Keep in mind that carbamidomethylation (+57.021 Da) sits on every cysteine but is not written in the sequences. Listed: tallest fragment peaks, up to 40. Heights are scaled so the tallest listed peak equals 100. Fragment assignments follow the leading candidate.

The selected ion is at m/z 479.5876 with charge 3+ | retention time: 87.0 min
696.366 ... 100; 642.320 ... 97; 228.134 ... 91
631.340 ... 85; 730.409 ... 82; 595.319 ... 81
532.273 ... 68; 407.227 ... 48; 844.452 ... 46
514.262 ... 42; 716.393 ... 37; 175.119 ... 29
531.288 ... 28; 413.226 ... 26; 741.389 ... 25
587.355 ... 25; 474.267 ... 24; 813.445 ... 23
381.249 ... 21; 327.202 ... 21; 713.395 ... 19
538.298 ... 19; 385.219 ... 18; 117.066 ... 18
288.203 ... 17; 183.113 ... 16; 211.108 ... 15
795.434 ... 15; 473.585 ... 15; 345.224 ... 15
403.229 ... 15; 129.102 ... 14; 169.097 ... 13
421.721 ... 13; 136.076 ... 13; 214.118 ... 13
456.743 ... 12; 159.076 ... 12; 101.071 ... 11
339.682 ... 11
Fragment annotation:
175.119,y1 +R
288.203,y2 +L
538.298,y4 +SY
595.319,y5 +G
696.366,y6 +T
795.434,y7 +V
385.219,b3 +RVE
514.262,b4 +E
642.320,b5 +Q
741.389,b6 +V
421.721,b7(2+) +T
339.682,y6-H2O(2+)
713.395,a6
473.585,prec-H2O(3+)
101.071,Q immonium
136.076,Y immonium
Plausible peptides:
* RVEEQVTGSYLR - 0.99
Calculated monoisotopic mass: 1435.7419 Da
Backbone bonds with an ion: 8 of 11
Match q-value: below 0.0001
Precursor neutral mass: 1435.741 Da
Probably mixed in: INVVEVER/2 at m/z 479.27, with b2 228.134, b3 327.202, y3 403.229, y4 532.273, y5 631.340, y6 730.409, y7 844.452

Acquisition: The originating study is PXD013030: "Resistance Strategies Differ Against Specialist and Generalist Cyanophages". Recorded for this sample: organism: Synechococcus; treatment: uninfected. Proteins were proteolysed with trypsin. The peptide ions were fragmented by HCD; the mass spectrometer was Q Exactive.